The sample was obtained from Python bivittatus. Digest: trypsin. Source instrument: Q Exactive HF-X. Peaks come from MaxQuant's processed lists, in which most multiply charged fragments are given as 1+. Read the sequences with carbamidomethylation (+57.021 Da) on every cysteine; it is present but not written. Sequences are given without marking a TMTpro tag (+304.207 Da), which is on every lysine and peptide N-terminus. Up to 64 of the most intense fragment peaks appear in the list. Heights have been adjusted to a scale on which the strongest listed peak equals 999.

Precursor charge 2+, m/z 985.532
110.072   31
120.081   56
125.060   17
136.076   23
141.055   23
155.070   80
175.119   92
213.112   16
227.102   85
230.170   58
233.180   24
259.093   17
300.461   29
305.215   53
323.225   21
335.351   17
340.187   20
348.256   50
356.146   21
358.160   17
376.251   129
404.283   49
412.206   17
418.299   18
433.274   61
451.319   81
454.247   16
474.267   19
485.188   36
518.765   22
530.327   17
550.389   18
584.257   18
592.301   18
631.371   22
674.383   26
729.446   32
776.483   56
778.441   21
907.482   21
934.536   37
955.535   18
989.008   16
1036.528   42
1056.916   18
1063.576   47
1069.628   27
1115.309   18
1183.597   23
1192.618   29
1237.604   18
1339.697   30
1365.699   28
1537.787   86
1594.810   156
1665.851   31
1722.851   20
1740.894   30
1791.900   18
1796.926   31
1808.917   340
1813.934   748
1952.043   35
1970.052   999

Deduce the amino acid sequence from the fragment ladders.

Since the precursor at m/z 985.532 has charge 2+, its neutral mass is 1969.049 Da.

The y series is read from the C-terminus and starts from water plus a proton (19.018):
y1 175.119: +156.101 = R
y 474.267: +299.148 = a gap that fits L/I + W (order open)
y 674.383: +200.116 = a gap that fits L/I + S, or T + V (order open)
y 934.536: +260.153 = a gap that fits F + L/I (order open)
y 1063.576: +129.040 = E
y 1192.618: +129.042 = E
y 1339.697: +147.079 = F
y 1537.787: +198.090 = a gap that fits P + T (order open)
y 1594.810: +57.023 = G
Subtracting the last y ion from MH+: 375.25 = A with the terminal +304.21

We read the b series from the N-terminus, starting from a proton (1.007):
b1 376.251: +375.244 = A with the terminal +304.21
b2 433.274: +57.023 = G
b3 530.327: +97.053 = P
b4 631.371: +101.044 = T
b5 778.441: +147.070 = F
b6 907.482: +129.041 = E
b7 1036.528: +129.046 = E
b8 1183.597: +147.069 = F

From b 1183.597, y 674.383 and the neutral mass: 113.08 = L/I

Putting the steps together: AGPTFEEFL<200.116><299.148>R. This is not a full sequence. I and L are not distinguished.

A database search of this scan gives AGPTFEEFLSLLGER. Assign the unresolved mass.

SL weighs 200.116, for the gap of 200.116.
LGE weighs 299.148, for the gap of 299.148.
Peptide mass: 1969.048 Da (calculated).

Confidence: near certain, 99%
Fragment ions: [(175.119, "y1"), (474.267, "y4"), (674.383, "y6"), (934.536, "y8"), (1063.576, "y9"), (1192.618, "y10"), (1339.697, "y11"), (1537.787, "y13"), (1594.810, "y14"), (376.251, "b1"), (433.274, "b2"), (530.327, "b3"), (631.371, "b4"), (778.441, "b5"), (907.482, "b6"), (1036.528, "b7"), (1183.597, "b8"), (1365.699, "b10-H2O"), (348.256, "a1"), (1970.052, "parent"), (120.081, "imm F"), (305.215, "tag ion")]